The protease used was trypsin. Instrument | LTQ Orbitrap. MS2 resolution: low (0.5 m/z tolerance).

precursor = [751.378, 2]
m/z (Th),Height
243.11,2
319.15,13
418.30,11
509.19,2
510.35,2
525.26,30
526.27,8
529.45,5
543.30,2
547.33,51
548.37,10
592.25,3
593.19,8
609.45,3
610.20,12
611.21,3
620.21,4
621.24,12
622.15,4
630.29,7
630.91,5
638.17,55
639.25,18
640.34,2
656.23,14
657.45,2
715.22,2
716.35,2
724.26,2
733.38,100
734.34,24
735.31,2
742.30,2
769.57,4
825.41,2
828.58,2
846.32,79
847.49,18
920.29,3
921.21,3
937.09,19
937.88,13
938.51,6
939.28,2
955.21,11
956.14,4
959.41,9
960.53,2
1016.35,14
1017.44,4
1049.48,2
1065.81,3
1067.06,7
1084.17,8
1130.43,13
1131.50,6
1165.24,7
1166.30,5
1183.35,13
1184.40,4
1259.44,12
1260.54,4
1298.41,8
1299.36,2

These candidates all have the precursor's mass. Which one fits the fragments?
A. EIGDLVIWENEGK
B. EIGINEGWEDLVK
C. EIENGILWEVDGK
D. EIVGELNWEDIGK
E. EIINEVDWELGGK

The answer is C, EIENGILWEVDGK. The counts of b and y ions that match are 4 for A, 5 for B, 19 for C, 4 for D and 4 for E.

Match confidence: almost certain
Fragment matches:
319.15	y_3
418.30	y_4
547.33	y_5
733.38	y_6
846.32	y_7
959.41	y_8
1016.35	y_9
1130.43	y_10
1259.44	y_11
630.29	y_11++
656.23	b_6
955.21	b_8
1084.17	b_9
1183.35	b_10
1298.41	b_11
715.22	y_6-H2O
621.24	y_11-H2O++
525.26	b_5-H2O
638.17	b_6-H2O
938.51	b_8-NH3
548.37	y_5 M+1
734.34	y_6 M+1
847.49	y_7 M+1
956.14	b_8 M+1
960.53	y_8 M+1
1017.44	y_9 M+1
1131.50	y_10 M+1
1184.40	b_10 M+1
1260.54	y_11 M+1
1299.36	b_11 M+1